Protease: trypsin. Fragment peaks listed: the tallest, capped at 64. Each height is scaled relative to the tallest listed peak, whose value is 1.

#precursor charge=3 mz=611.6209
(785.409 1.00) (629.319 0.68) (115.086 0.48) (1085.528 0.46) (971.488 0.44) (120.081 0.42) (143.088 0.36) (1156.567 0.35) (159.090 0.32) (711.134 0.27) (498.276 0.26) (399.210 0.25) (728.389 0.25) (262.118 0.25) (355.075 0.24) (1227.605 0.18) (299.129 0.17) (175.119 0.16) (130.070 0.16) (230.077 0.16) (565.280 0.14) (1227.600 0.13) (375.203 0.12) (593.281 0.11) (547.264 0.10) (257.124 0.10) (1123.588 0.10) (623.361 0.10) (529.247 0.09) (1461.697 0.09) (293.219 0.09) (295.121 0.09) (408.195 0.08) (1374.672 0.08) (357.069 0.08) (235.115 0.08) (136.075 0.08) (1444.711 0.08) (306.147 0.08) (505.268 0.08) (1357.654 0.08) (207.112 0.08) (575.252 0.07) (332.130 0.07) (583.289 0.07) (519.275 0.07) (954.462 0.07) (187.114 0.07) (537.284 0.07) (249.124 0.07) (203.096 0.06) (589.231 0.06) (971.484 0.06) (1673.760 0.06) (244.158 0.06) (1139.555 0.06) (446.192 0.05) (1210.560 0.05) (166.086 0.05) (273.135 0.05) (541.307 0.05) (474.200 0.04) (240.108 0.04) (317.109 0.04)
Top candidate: AANDSFAANWGVMVSHR
Estimated confidence: near certain, 99%
PTMs: none; Chemical formula: C79H117N25O24S; Error: -0.8 ppm; Share of listed intensity explained: 60%; Residues whose order the peaks leave open: A1-N3, S15-H16
What each peak is:
175.119	y1
399.210	y3
498.276	y4
629.319	y5
728.389	y6
785.409	y7
971.488	y8
1085.528	y9
1156.567	y10
1227.605	y11
1374.672	y12
1461.697	y13
257.124	b3
954.462	y8-NH3
1357.654	y12-NH3
1673.760	y15-NH3
589.231	b6-NH3
115.086	a2
230.077	int(ND)
306.147	int(SFA)
317.109	int(NDS)
120.081	imm(F)
159.090	imm(W)